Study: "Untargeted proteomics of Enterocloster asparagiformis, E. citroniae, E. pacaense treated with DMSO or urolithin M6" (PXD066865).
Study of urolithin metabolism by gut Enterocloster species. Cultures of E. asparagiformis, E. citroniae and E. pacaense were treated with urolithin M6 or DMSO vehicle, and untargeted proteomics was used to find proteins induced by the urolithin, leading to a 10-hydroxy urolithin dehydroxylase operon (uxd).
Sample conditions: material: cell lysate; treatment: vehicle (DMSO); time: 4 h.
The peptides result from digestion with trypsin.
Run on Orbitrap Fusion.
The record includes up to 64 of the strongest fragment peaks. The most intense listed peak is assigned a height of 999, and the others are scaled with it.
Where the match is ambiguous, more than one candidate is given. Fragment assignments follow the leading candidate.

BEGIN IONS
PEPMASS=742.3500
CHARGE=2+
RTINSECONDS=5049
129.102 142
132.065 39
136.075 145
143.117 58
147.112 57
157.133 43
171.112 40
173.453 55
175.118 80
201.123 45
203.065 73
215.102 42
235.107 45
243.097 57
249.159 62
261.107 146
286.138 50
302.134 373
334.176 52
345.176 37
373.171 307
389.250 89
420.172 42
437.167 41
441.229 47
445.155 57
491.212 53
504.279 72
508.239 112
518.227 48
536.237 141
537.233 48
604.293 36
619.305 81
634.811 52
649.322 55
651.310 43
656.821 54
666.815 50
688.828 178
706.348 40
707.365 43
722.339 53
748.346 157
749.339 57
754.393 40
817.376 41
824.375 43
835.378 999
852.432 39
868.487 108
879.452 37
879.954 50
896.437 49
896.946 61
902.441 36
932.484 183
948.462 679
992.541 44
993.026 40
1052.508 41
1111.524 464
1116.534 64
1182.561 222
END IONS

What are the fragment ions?
m/z 136.075: imm Y
m/z 143.117: internal-VA-CO
m/z 171.112: internal-VA
m/z 175.118: y1+
m/z 201.123: internal-IS
m/z 203.065: b2+
m/z 215.102: internal-DV
m/z 235.107: internal-AY
m/z 286.138: internal-DVA
m/z 302.134: b3+
m/z 334.176: internal-VAY
m/z 345.176: a4+
m/z 373.171: b4+
m/z 389.250: y3+
m/z 504.279: y4+
m/z 508.239: a5+
m/z 518.227: b5-H2O+
m/z 536.237: b5+
m/z 619.305: y5+
m/z 649.322: b6+
m/z 748.346: y6+
m/z 817.376: y7-H2O+
m/z 835.378: y7+
m/z 948.462: y8+
m/z 1111.524: y9+
m/z 1182.561: y10+

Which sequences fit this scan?
SDVAYISEDDTLR
Posterior probability: 0.99
Competing matches: nothing close

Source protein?
CBS domain-containing protein (ABID13_003274, A0A3E2VB62, Enterocloster citroniae), residues 11 to 23 (other genes whose proteins hold it: 1).

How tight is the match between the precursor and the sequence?
The calculated m/z equals 742.3492; accordingly, the error equals +1.1 ppm.

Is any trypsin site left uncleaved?
Missed sites: 0.

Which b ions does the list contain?
b2, b3, b4, b5 and b6.